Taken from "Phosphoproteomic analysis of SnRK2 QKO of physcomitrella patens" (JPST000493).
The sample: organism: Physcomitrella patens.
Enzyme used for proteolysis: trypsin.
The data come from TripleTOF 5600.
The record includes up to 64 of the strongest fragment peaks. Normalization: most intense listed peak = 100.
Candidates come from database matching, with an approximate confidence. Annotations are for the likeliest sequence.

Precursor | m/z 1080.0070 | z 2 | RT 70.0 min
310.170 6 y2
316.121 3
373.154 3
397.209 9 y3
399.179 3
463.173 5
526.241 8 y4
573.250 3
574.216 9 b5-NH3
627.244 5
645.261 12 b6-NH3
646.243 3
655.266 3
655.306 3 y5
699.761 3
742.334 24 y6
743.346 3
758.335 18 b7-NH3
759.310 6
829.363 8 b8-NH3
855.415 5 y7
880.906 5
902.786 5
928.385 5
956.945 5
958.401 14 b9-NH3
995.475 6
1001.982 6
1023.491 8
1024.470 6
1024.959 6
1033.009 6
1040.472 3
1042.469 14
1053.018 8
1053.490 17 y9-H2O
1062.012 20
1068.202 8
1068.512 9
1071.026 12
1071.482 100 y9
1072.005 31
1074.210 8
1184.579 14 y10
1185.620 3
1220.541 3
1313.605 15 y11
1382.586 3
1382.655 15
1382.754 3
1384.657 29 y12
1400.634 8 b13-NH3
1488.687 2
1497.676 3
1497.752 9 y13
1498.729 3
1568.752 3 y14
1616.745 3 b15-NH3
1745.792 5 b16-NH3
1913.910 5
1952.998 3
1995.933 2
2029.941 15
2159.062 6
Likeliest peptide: QAFDEAIAELDTLSEESYK
ID confidence: 0.99
Modifications: none
Precursor error: +1.9 ppm
Share of listed intensity explained: 54%
Bond coverage: 12 of 18
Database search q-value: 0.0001
Order not fixed by the main ion series: Q1-E5, D11-T12, Y18-K19